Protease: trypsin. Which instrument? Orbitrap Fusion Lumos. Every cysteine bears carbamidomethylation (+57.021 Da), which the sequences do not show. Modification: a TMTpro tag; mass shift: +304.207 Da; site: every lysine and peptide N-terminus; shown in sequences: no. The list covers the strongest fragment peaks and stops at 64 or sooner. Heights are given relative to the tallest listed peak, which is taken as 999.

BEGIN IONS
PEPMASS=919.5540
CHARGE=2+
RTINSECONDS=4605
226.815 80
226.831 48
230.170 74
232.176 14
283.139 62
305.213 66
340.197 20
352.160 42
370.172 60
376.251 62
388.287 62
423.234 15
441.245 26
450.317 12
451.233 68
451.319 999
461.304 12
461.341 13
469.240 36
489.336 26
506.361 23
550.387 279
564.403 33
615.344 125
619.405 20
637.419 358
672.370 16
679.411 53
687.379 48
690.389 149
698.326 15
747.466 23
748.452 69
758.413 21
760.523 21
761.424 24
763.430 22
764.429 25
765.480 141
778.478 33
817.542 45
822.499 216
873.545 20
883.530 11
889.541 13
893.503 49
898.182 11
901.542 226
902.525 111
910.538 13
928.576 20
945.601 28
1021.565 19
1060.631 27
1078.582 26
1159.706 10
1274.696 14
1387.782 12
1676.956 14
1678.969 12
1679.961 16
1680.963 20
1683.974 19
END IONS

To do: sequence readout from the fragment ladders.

Precursor m/z 919.5540 at 2+ works out to 1837.093 Da neutral mass.

y series, C-terminal end first, starting from the mass of water plus a proton (19.018):
y1 451.319: +432.301 = K(+304.21)
y2 564.403: +113.084 = L/I
y4 760.523: +196.120 = a gap that fits P + V (order open)
y5 817.542: +57.019 = G
y6 945.601: +128.059 = Q
y7 1060.631: +115.030 = D
y8 1159.706: +99.075 = V
End of the y ladder to MH+: 678.39 = an open gap

The b ions, taken from the N-terminus, build up from a proton (1.007):
b1 376.251: +375.244 = A with the terminal +304.21
b2 489.336: +113.085 = L/I
b3 679.411: +190.075 = W(+3.99)
b4 778.478: +99.067 = V
b5 893.503: +115.025 = D
b6 1021.565: +128.062 = Q
b7 1078.582: +57.017 = G
b9 1274.696: +196.114 = a gap that fits P + V (order open)
b10 1387.782: +113.086 = L/I
What is left from the last b ion to MH+ less water: 432.31 = K(+304.21)

Reading, N- to C-terminus: ALW(+3.99)VDQG[196.114]LK (unresolved stretches are given as masses). Read L as L or I.

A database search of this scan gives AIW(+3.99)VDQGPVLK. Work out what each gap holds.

196.114 = PV (calculated 196.121)
Its calculated mass is 1837.096 Da, and the precursor gives 1837.093.

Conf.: highly likely, 90%
Peak assignments:
* 451.319 = y1
* 564.403 = y2
* 760.523 = y4
* 817.542 = y5
* 945.601 = y6
* 1060.631 = y7
* 1159.706 = y8
* 376.251 = b1
* 489.336 = b2
* 679.411 = b3
* 778.478 = b4
* 893.503 = b5
* 1021.565 = b6
* 1078.582 = b7
* 1274.696 = b9
* 1387.782 = b10
* 928.576 = y6-NH3
* 461.341 = a2
* 283.139 = internal-QGP
* 305.213 = intact tag